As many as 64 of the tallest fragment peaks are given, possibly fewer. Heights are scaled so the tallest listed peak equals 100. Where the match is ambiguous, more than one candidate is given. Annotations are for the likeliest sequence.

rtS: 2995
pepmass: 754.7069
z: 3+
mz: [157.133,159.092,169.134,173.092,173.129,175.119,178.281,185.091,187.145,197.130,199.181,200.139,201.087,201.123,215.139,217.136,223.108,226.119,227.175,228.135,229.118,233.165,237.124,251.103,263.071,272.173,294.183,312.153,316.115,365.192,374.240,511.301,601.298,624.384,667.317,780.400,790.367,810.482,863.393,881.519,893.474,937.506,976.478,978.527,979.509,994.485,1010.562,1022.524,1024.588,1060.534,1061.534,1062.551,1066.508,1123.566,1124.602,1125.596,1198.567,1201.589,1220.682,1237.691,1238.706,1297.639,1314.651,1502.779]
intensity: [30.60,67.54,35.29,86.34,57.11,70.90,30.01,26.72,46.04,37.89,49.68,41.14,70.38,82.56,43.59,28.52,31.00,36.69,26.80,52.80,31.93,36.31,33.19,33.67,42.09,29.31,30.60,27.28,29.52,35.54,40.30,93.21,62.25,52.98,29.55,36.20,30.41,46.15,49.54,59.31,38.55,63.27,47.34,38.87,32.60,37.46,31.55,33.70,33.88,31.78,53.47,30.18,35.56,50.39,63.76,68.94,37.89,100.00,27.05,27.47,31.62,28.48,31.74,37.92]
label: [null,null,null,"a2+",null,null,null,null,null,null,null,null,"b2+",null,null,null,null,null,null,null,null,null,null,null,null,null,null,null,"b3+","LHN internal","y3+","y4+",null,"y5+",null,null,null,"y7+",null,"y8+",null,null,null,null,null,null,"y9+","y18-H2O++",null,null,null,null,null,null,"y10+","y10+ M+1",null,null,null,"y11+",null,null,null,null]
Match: AEDM[+15.9949]ANLTYLNEASVLHNLK
How sure: near certain, 99%
Lower-ranked matches: nothing close
Modified residues: oxidation on M4 | Theoretical neutral mass: 2261.0998 Da | Mass error: -0.4 ppm | Bond coverage: 10 of 19 | Order not shown by the fragments: A1-E2, M4-Y9, S14-V15, N18-K20

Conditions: Sample details: organism: Pseudodiploria clivosa; material: coral nubbin (tissue with skeleton). Protein cleavage by trypsin. The peptides were measured on Orbitrap Fusion Lumos.